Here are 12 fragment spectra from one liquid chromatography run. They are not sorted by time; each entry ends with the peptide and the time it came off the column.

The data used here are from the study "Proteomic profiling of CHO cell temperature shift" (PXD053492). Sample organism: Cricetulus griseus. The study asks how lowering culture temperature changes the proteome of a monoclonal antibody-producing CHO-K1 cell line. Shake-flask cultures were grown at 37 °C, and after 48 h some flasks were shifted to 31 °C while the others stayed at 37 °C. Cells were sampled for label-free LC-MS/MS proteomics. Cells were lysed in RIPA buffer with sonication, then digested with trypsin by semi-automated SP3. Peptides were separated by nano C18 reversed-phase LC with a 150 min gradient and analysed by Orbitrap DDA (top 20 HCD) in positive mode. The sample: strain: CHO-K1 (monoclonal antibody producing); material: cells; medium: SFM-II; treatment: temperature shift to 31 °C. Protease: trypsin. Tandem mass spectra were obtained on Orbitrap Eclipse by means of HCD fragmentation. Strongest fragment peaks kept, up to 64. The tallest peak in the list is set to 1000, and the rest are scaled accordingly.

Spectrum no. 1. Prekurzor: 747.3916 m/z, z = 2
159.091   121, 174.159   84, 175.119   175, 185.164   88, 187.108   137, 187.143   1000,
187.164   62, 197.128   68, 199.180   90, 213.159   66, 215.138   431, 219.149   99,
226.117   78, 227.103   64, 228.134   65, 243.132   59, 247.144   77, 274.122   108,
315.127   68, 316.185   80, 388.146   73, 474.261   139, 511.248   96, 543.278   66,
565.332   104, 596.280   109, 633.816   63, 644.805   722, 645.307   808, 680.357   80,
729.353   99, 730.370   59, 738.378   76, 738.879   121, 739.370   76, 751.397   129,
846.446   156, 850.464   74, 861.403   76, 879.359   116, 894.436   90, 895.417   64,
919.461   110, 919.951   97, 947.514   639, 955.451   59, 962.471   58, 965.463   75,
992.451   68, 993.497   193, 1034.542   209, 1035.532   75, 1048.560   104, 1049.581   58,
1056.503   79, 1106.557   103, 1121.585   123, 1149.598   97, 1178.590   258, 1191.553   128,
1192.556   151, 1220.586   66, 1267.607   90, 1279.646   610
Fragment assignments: {"a2": 187.143, "b2-H2O": 197.128, "b2": 215.138, "b3": 316.185, "y9²⁺": 474.261, "y5": 565.332, "y6": 680.357, "p-NH3²⁺": 738.879, "y7": 751.397, "y8": 850.464, "y9": 947.514, "y10": 1034.542, "y11": 1121.585, "y12": 1178.590, "y13": 1279.646}
Best hit: TITGSSPVADFSAIK [confident, 99%]
tR = 82.0 min

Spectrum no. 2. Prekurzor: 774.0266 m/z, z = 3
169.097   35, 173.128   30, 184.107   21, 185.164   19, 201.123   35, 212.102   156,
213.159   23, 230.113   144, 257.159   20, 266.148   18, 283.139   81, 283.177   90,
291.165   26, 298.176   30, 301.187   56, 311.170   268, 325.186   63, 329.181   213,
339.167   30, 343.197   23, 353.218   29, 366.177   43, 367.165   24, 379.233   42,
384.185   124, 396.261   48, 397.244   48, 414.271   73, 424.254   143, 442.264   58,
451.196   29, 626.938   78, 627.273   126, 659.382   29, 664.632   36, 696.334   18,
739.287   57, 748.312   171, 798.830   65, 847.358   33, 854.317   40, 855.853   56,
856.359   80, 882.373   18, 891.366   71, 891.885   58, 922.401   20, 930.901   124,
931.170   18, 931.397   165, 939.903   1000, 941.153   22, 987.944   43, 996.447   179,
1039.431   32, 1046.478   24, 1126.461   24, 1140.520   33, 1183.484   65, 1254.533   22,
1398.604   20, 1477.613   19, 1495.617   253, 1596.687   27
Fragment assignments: {"internal PA": 169.097, "internal TV-CO": 173.128, "internal VL-CO": 185.164, "internal TV": 201.123, "b3-H2O": 212.102, "internal VL": 213.159, "b3": 230.113, "internal PAN": 283.139, "y3": 291.165, "a4": 301.187, "b4-H2O": 311.170, "b4": 329.181, "internal PANT": 384.185, "a5": 414.271, "b5-H2O": 424.254, "b5": 442.264, "y4": 451.196, "y6": 739.287, "y15²⁺": 748.312, "y16²⁺": 798.830, "y17-NH3²⁺": 847.358, "y7": 854.317, "y17²⁺": 855.853, "y17²⁺ isotope": 856.359, "y18-H2O²⁺": 882.373, "y18²⁺": 891.366, "y19-H2O²⁺": 930.901, "y19-NH3²⁺": 931.397, "y19²⁺": 939.903, "y20-NH3²⁺": 987.944, "y20²⁺": 996.447, "y9": 1039.431, "y10": 1126.461, "y11": 1183.484, "y12": 1254.533, "y15-H2O": 1477.613, "y15": 1495.617, "y16": 1596.687}
Best hit: GATVLPANTPGSAGSGKDQC(+57.02)C(+57.02)SGK [confident, 99%]
tR = 40.2 min

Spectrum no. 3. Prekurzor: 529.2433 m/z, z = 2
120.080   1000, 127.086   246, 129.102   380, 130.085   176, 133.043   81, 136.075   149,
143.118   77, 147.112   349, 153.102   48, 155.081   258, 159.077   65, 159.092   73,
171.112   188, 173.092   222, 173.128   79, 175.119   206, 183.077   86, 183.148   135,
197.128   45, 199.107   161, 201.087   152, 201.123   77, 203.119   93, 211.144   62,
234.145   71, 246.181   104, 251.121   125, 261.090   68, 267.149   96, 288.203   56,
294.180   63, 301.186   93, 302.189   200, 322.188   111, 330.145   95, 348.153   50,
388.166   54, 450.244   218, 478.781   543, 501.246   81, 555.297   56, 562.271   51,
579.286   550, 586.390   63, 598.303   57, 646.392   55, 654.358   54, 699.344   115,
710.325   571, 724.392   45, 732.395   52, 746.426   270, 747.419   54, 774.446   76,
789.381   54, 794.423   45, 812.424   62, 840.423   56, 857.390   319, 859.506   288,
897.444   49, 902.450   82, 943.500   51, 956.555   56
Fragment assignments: {"imm F": 120.080, "a2": 173.092, "y1": 175.119, "b2-H2O": 183.077, "b2": 201.087, "y2": 322.188, "b3-H2O": 330.145, "b3": 348.153, "y3": 450.244, "y4": 579.286, "y5": 710.325, "y6": 857.390}
Best hit: EAFMEQFR [probable, 90%]
tR = 70.7 min

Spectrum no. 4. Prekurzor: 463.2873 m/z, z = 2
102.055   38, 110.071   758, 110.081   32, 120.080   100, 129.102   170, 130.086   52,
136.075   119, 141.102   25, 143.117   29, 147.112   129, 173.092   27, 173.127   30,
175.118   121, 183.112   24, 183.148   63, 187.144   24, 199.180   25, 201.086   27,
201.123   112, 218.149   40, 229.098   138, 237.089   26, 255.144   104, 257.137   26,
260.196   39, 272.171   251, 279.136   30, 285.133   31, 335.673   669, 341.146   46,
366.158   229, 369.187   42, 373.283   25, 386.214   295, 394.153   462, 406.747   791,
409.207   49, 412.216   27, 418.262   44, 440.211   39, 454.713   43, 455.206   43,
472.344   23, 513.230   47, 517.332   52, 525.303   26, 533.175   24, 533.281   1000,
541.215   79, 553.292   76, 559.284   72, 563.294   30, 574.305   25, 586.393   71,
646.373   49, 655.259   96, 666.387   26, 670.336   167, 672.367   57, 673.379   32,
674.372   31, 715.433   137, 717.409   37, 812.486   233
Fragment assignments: {"imm E": 102.055, "y1-H2O": 129.102, "y1-NH3": 130.086, "y1": 147.112, "a2": 183.148, "y2": 260.196, "internal PEN": 341.146, "y3": 373.283, "y7²⁺": 406.747, "internal PENV": 440.211, "y4": 472.344, "a5": 525.303, "b5": 553.292, "y5": 586.393, "b6": 666.387, "y6": 715.433, "y7": 812.486}
Best hit: LPENVLLK [confident, 99%]
tR = 66.2 min

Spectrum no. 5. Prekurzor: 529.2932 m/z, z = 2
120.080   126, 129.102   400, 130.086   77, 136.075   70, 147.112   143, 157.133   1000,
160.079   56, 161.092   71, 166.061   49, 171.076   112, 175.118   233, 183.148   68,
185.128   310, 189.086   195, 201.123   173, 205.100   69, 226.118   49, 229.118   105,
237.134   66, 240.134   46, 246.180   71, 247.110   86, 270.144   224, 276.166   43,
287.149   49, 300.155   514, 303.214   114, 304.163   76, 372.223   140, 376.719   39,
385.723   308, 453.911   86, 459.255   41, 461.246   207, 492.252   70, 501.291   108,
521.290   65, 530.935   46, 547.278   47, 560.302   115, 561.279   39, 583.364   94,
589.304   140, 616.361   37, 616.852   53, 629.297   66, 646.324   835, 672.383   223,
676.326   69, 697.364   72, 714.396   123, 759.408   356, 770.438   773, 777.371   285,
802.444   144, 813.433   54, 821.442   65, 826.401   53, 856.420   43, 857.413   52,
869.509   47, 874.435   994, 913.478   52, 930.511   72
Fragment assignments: {"y1-H2O": 129.102, "y1-NH3": 130.086, "y1": 147.112, "a2": 161.092, "b2-H2O": 171.076, "b2": 189.086, "b3-H2O": 270.144, "y3": 372.223, "y7-H2O²⁺": 376.719, "y7²⁺": 385.723, "y4": 459.255, "y5": 560.302, "y7": 770.438, "y8": 869.509}
Best hit: TSVPLTSPQK [confident, 99%]
tR = 40.4 min

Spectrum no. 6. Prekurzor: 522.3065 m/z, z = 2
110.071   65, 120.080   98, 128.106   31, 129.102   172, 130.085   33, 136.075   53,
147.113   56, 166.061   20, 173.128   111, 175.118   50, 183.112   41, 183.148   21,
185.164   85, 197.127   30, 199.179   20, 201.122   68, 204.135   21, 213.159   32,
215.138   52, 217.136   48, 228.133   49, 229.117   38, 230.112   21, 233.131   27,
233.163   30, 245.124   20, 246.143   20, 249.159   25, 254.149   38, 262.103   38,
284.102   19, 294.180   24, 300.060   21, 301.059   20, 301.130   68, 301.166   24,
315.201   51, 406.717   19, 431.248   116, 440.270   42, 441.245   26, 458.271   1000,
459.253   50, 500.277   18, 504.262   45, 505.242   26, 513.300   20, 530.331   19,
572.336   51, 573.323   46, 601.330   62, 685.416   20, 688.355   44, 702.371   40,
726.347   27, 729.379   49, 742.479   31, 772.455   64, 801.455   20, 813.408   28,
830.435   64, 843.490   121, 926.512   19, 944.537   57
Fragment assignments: {"y1-H2O": 129.102, "y1-NH3": 130.085, "y1": 147.113, "a2": 173.128, "b2-H2O": 183.112, "b2": 201.122, "b3-H2O": 254.149, "y3": 315.201, "y5-H2O": 441.245, "y5": 459.253, "p-H2O²⁺": 513.300, "y6": 572.336, "y7": 685.416, "y8": 772.455, "y9": 843.490, "y10-H2O": 926.512, "y10": 944.537}
Best hit: VTASLLGSPAK [confident, 99%]
tR = 53.4 min

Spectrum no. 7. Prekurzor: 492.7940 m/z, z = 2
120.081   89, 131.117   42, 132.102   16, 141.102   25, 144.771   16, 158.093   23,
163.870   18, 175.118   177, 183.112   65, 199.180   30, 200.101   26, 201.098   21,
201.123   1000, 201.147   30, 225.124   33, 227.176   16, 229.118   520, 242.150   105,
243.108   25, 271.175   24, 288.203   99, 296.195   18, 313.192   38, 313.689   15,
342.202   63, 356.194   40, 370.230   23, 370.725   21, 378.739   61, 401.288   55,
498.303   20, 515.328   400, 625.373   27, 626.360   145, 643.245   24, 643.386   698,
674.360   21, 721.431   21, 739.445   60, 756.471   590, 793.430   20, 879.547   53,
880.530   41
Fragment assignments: {"y1-NH3": 158.093, "y1": 175.118, "internal LL-CO": 199.180, "a2": 201.123, "internal LL": 227.176, "b2": 229.118, "internal LQ": 242.150, "internal QN": 243.108, "y2-NH3": 271.175, "y2": 288.203, "y5-NH3²⁺": 313.689, "b3": 342.202, "internal LQN": 356.194, "y6-NH3²⁺": 370.230, "y6²⁺": 378.739, "y3": 401.288, "y4-NH3": 498.303, "y4": 515.328, "y5-NH3": 626.360, "y5": 643.386, "y6-NH3": 739.445, "y6": 756.471}
Best hit: DLLQNLLR [confident, 99%]
tR = 108.6 min

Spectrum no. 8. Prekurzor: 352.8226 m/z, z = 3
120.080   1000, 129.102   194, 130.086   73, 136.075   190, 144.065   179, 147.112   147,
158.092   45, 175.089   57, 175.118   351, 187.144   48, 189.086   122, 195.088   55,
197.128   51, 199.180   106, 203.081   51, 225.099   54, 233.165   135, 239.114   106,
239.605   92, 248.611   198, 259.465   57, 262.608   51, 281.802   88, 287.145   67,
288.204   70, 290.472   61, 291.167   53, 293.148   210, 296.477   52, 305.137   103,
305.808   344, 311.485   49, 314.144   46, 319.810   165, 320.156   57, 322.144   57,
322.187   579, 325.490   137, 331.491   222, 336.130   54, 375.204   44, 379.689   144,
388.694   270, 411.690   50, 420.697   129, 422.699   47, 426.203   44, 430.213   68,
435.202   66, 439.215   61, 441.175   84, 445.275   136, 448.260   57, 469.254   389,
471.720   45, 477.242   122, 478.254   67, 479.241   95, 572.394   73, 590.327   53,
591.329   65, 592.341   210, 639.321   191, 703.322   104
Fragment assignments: {"imm F": 120.080, "y1-NH3": 158.092, "y1": 175.118, "a2": 189.086, "y2": 322.187, "p-CH4SO³⁺": 331.491, "b3-H2O": 336.130, "y6-CH4SO²⁺": 388.694, "y6-H2O²⁺": 411.690, "y6²⁺": 420.697, "b4": 441.175, "y3": 469.254, "y5-CH4SO": 639.321, "y5": 703.322}
Best hit: DTHSM(+15.99)FFR [confident, 99%]
tR = 56.1 min

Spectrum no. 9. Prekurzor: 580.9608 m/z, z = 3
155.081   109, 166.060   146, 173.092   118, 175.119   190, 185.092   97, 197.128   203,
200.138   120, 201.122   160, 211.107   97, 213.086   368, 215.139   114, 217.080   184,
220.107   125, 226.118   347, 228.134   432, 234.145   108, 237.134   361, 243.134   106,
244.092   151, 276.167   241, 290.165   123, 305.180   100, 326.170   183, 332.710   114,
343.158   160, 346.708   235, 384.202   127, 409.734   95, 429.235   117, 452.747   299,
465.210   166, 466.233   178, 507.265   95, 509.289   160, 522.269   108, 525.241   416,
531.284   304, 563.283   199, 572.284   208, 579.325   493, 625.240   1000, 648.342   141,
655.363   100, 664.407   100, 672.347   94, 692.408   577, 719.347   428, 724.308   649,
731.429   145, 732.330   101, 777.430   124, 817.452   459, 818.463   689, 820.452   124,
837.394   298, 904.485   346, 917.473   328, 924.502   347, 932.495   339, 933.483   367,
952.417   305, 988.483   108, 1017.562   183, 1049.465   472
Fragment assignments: {"internal PD-CO": 185.092, "b2": 200.138, "y2-NH3": 201.122, "internal PD": 213.086, "internal EI-CO": 215.139, "internal EI": 243.134, "b5²⁺": 290.165, "y3": 305.180, "internal LPD": 326.170, "b6²⁺": 346.708, "b8²⁺": 452.747, "y4": 465.210, "b4": 466.233, "b9²⁺": 509.289, "y9²⁺": 525.241, "b5": 579.325, "y5": 625.240, "a6": 664.407, "b6": 692.408, "y6": 724.308, "y7": 837.394, "b8": 904.485, "y8": 952.417, "b9": 1017.562, "y9": 1049.465}
Best hit: KAHEILPDLVC(+57.02)C(+57.02)SAK [confident, 99%]
tR = 57.4 min

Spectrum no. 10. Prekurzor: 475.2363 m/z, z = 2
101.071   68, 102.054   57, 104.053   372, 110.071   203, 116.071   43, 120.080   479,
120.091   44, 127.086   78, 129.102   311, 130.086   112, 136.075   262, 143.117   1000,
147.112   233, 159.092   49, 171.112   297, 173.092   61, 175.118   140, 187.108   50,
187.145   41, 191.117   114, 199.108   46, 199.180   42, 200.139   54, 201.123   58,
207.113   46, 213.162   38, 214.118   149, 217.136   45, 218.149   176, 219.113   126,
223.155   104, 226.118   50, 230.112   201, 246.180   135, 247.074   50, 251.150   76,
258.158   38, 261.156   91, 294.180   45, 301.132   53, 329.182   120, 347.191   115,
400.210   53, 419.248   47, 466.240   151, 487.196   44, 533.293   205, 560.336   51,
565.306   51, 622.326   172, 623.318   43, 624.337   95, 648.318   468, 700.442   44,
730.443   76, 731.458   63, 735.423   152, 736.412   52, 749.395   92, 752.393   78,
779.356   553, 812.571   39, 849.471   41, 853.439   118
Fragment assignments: {"imm E": 102.054, "imm M": 104.053, "y1-H2O": 129.102, "y1-NH3": 130.086, "a2": 143.117, "y1": 147.112, "b2": 171.112, "internal SV": 187.108, "y2-H2O": 200.139, "y2-NH3": 201.123, "y2": 218.149, "internal MD": 247.074, "y3-H2O": 329.182, "y3": 347.191, "y5": 533.293, "y6": 648.318, "y7": 779.356}
Best hit: GLMDSVEAK [confident, 99%]
tR = 55.4 min

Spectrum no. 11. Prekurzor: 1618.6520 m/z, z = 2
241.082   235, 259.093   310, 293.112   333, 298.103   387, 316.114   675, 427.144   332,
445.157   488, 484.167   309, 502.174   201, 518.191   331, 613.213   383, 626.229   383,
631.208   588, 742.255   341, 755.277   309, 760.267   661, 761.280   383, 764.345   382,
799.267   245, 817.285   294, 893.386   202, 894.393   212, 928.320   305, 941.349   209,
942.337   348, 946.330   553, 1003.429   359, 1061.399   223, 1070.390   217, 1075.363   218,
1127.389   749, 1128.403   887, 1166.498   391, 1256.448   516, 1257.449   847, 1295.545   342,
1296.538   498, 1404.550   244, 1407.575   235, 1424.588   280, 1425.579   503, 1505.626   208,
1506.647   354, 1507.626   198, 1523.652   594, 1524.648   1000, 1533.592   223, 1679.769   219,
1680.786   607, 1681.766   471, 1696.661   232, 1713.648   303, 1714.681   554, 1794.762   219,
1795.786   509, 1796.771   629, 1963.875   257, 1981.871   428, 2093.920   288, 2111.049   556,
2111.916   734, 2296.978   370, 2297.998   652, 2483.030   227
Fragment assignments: {"y2-H2O": 293.112, "internal EGE-H2O": 298.103, "internal EGE": 316.114, "internal EGEE": 445.157, "b5": 518.191, "y5": 626.229, "y6": 755.277, "y8": 941.349, "b9": 1003.429, "y9": 1070.390, "y10": 1127.389, "b10": 1166.498, "y11": 1256.448, "b11": 1295.545, "b11 isotope": 1296.538, "b12-NH3": 1407.575, "b12": 1424.588, "b13-H2O": 1505.626, "b13-NH3": 1506.647, "b13": 1523.652, "b13 isotope": 1524.648, "b15": 1679.769, "y16": 1713.648, "b16": 1794.762, "b18-NH3": 1963.875}
Best hit: EDMAALEKDYEEVGVDSVEGEGEEEGEEY [probable, 95%]
tR = 111.3 min

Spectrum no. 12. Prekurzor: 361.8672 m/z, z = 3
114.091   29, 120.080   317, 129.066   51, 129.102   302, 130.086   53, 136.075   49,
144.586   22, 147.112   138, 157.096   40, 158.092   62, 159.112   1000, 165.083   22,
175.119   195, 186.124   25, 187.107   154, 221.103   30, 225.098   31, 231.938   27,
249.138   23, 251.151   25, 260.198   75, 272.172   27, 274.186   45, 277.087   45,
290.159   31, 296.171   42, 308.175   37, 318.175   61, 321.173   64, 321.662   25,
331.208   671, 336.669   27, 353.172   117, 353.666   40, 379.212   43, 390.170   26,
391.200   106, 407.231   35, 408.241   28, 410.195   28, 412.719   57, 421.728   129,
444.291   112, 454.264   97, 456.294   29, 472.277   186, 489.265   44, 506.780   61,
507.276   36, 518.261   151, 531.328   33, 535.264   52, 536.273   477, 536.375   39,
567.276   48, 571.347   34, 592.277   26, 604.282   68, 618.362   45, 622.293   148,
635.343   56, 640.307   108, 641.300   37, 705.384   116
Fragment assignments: {"b2": 129.066, "y1-NH3": 158.092, "y1": 175.119, "y2": 274.186, "y3": 331.208, "b4": 379.212, "y8-H2O²⁺": 412.719, "y8²⁺": 421.728, "y4": 444.291, "y10²⁺": 506.780, "y5": 531.328, "b6-H2O": 535.264, "y6": 618.362, "b7-H2O": 622.293, "b7": 640.307, "y7": 705.384}
Best hit: AGIHSSSIGVR [confident, 99%]
tR = 28.5 min